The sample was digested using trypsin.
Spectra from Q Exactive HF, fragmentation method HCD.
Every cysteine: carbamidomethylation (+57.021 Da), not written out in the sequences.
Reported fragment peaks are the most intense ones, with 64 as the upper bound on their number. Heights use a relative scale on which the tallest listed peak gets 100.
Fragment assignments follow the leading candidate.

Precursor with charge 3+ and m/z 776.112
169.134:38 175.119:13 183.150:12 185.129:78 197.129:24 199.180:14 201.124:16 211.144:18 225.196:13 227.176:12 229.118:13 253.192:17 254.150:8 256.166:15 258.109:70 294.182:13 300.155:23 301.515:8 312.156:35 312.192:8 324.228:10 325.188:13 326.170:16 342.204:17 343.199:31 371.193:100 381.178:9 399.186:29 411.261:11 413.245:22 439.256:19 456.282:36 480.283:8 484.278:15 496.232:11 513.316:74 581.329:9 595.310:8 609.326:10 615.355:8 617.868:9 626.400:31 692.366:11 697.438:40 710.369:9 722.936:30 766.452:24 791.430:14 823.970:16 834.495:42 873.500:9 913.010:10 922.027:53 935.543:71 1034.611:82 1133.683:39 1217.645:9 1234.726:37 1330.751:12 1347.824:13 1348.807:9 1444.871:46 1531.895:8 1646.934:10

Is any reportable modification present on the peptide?
No, nothing to report.

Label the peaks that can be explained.
175.12 -> y_1 | 513.32 -> y_5 | 626.40 -> y_6 | 697.44 -> y_7 | 834.50 -> y_8 | 935.54 -> y_9 | 1034.61 -> y_10 | 1133.68 -> y_11 | 1234.73 -> y_12 | 617.87 -> y_12++ | 1347.82 -> y_13 | 1444.87 -> y_14 | 722.94 -> y_14++ | 1531.90 -> y_15 | 766.45 -> y_15++ | 1646.93 -> y_16 | 823.97 -> y_16++ | 873.50 -> y_17++ | 922.03 -> y_18++ | 185.13 -> b_2 | 256.17 -> b_3 | 371.19 -> b_4 | 484.28 -> b_5 | 581.33 -> b_6 | 343.20 -> a_4 | 456.28 -> a_5 | 169.13 -> internal PV-CO | 183.15 -> internal LP-CO | 197.13 -> internal PV | 201.12 -> internal TV | 211.14 -> internal LP | 229.12 -> internal DL | 258.11 -> internal AAD | 294.18 -> internal PLT-H2O | 300.16 -> internal ADL | 312.16 -> internal PVD | 312.19 -> internal PLT | 326.17 -> internal DLP | 399.19 -> internal PVDS | 411.26 -> internal PLTV | 609.33 -> internal PVDSPL

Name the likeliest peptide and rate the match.
LAADLPVDSPLTVVTHALPVAAR (confident, 99%)